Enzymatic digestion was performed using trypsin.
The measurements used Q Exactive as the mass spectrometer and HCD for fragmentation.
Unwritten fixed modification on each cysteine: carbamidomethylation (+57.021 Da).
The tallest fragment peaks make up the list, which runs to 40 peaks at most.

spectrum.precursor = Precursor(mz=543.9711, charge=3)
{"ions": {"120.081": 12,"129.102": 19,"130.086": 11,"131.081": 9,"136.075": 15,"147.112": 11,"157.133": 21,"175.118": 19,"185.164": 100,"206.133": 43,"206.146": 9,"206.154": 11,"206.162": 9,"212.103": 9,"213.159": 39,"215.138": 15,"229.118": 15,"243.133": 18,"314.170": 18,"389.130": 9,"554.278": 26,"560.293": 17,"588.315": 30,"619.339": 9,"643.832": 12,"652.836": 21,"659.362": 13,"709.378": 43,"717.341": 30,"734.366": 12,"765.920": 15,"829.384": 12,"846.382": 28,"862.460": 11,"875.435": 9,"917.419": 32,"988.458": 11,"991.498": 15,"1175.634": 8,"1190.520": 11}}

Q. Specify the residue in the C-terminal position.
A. Lysine, written K.

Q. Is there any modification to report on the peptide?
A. No modifications to list.

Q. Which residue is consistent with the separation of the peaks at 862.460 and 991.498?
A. They sit 129.038 apart, and that matches glutamate (E) (residue mass 129.043).

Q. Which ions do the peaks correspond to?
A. {"a2": 185.164, "y12²⁺": 709.378, "b2": 213.159, "y10²⁺": 588.315, "y6-NH3": 717.341, "y11²⁺": 652.836, "y1-H2O": 129.102, "int(LE)": 243.133, "int(LEA)": 314.170, "y8": 991.498, "y13²⁺": 765.920, "int(LE-CO)": 215.138, "y11-H2O²⁺": 643.832, "y6": 734.366, "y1": 147.112, "y7": 862.460, "y1-NH3": 130.086, "y5": 619.339, "y10": 1175.634}

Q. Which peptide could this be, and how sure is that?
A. VLLEAIEKDKENTK, 0.99

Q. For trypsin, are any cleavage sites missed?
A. 2, namely after K8 and K10.